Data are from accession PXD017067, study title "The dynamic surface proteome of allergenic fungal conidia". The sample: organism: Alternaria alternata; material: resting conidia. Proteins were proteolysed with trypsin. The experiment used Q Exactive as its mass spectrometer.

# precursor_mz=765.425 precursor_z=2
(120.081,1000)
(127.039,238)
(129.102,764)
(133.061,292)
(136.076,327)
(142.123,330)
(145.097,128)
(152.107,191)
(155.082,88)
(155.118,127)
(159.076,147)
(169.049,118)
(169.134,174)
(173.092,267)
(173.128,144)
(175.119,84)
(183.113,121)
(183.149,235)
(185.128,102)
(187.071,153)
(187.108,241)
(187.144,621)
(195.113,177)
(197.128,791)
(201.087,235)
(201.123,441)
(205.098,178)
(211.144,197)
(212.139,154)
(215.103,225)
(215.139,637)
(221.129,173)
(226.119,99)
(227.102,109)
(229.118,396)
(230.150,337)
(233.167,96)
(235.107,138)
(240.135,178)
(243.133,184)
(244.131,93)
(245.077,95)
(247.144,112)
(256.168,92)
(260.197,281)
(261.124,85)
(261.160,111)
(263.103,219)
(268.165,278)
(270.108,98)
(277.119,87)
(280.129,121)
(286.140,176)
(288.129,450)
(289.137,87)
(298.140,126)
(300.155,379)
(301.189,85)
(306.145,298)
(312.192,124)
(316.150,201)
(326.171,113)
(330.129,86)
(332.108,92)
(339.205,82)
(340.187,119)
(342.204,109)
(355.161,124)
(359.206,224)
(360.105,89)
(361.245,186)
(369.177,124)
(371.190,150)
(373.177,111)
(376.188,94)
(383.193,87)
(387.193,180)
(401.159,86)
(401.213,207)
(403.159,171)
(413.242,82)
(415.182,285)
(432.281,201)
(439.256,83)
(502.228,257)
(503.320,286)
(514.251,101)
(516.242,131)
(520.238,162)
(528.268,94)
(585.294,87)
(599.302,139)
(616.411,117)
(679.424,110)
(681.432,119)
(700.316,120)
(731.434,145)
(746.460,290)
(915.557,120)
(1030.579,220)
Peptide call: LTADVDALDIAATKL
ID confidence: firm
Alternatives: -
Elemental formula: C67H116N16O24 | Intensity explained: 28% | Bonds covered: 9 of 14 | Precursor neutral mass: 1528.835 Da | Cleavage: one end was not made by the enzyme
Fragment matches: y2 260.197; y3 361.245; y4 432.281; y5 503.320; y6 616.411; y7 731.434; y9 915.557; y10 1030.579; b2 215.139; b2-H2O 197.128; b3-H2O 268.165; b4-H2O 383.193; a2 187.144; int(AAT-H2O) 226.119; int(AAT) 244.131; int(IAA) 256.168; int(ADV) 286.140; int(DAL) 300.155; int(ATK) 301.189; int(DVD) 330.129; int(LDI) 342.204; int(DIAA) 371.190; int(ALDI) 413.242; int(DALD) 415.182